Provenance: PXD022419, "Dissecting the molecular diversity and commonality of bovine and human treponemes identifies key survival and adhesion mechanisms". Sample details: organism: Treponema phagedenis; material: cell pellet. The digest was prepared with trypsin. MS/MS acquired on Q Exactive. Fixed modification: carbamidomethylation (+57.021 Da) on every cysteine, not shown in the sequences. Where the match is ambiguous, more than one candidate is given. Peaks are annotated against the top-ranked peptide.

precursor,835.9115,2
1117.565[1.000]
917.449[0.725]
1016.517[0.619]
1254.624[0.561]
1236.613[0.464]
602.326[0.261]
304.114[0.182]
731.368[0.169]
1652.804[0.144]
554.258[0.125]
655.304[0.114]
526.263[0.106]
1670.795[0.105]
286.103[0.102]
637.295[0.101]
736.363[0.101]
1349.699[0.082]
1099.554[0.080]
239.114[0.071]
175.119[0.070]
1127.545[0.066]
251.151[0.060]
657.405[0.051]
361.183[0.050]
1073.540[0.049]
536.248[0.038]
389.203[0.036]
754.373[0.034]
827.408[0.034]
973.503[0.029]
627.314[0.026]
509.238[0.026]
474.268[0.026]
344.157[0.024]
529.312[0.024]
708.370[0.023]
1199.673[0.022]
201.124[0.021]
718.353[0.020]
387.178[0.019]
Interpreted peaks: 175.119 y1 +R, 361.183 y3 +GE, 474.268 y4 +I, 602.326 y6 +GA, 731.368 y7 +E, 917.449 y8 +W, 1016.517 y9 +V, 1117.565 y10 +T, 1254.624 y11 +H, 304.114 b3 +TSD, 554.258 b5 +IH, 655.304 b6 +T, 754.373 b7 +V, 344.157 y3-NH3, 1099.554 y10-H2O, 1236.613 y11-H2O, 1349.699 y12-H2O, 286.103 b3-H2O, 536.248 b5-H2O, 637.295 b6-H2O, 736.363 b7-H2O, 526.263 a5, 627.314 a6, 201.124 internal TV, 239.114 internal HT, 251.151 internal IH
Putative peptide: TSDIHTVWEGAIGER
Probability: 99%
Modifications: none; Chemical formula: C72H111N21O25; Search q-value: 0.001; Cleavage: one end was not made by the enzyme